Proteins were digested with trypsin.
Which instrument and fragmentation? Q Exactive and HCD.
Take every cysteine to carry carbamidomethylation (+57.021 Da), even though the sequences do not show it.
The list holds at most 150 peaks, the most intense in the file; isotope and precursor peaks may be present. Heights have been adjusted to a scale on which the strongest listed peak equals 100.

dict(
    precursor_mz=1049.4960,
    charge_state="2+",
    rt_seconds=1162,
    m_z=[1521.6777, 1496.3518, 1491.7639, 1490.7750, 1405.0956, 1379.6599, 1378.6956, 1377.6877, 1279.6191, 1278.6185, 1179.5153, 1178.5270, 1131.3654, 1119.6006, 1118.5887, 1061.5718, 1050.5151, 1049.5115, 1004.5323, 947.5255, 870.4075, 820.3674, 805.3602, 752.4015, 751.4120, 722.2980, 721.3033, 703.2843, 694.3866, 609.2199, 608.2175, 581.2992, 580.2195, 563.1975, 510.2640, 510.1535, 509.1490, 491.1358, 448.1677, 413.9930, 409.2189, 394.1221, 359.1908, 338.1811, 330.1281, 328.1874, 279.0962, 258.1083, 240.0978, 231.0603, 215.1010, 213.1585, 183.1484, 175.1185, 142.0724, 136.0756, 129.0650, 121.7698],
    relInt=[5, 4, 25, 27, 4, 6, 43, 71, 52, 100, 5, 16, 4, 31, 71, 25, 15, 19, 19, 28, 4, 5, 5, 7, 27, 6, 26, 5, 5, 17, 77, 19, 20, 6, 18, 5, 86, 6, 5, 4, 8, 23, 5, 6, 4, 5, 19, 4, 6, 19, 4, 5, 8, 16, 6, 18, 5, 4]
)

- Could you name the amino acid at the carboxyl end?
  Arginine (R)

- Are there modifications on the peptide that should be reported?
  The answer is no.

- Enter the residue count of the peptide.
  20 residues in total.

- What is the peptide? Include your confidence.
  DDYDVIVCGGGPVGLATAYR
How sure: confident, 99%

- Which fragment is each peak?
  y1	175.1185
y2	338.1811
y3	409.2189
y4	510.2640
y5	581.2992
y6	694.3866
y7	751.4120
y9	947.5255
y11	1061.5718
y12	1118.5887
y13	1278.6185
y14	1377.6877
y15	1490.7750
b2	231.0603
b3	394.1221
b4	509.1490
b5	608.2175
b6	721.3033
b7	820.3674
b4-H2O	491.1358
b6-H2O	703.2843
a5	580.2195
internal VI	213.1585
internal DV	215.1010
internal DY	279.0962
internal DVI	328.1874
immonium Y	136.0756
b4 M+1	510.1535
b5 M+1	609.2199
y12 M+1	1119.6006
y13 M+1	1279.6191
y14 M+1	1378.6956

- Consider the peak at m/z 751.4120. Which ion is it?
  Ion y7 is the peak at m/z 751.4120: the last 7 residues (GLATAYR), charge 1+.

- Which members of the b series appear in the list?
  b2, b3, b4, b5, b6 and b7.